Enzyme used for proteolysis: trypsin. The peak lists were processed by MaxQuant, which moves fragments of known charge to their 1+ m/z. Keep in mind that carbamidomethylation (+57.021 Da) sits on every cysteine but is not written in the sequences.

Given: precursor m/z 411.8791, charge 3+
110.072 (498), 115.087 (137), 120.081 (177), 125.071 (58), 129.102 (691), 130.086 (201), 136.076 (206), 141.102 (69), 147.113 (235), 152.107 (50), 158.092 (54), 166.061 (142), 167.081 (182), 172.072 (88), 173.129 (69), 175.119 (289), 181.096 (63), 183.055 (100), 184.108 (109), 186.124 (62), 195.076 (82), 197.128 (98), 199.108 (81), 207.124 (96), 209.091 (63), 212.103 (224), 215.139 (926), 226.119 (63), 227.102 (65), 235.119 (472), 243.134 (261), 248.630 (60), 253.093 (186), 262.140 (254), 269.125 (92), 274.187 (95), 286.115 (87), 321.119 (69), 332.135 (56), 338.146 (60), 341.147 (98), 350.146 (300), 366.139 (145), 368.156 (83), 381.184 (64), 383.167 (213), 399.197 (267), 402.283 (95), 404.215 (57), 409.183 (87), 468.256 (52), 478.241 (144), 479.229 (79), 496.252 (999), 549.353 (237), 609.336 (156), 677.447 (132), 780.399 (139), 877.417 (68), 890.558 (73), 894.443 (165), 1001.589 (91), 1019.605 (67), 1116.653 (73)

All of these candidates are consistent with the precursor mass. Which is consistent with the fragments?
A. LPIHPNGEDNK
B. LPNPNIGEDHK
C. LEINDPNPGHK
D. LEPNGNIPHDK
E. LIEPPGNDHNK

D, peptide LEPNGNIPHDK.

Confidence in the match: 99%
Fragment assignments:
  110.072 imm H
  129.102 y1-H2O
  130.086 y1-NH3
  147.113 y1
  172.072 NG internal
  184.108 PN-CO internal
  199.108 EP-CO internal
  207.124 PH-CO internal
  209.091 EP-H2O internal
  212.103 PN internal
  215.139 a2
  227.102 EP internal
  235.119 PH internal
  243.134 b2
  248.630 y4++
  253.093 HD internal
  262.140 y2
  269.125 PNG internal
  286.115 NGN internal
  341.147 EPN internal
  350.146 PHD internal
  381.184 y3-H2O
  383.167 PNGN internal
  399.197 y3
  478.241 y4-H2O
  479.229 y4-NH3
  496.252 y4
  609.336 y5
  780.399 y7
  877.417 y8-NH3
  894.443 y8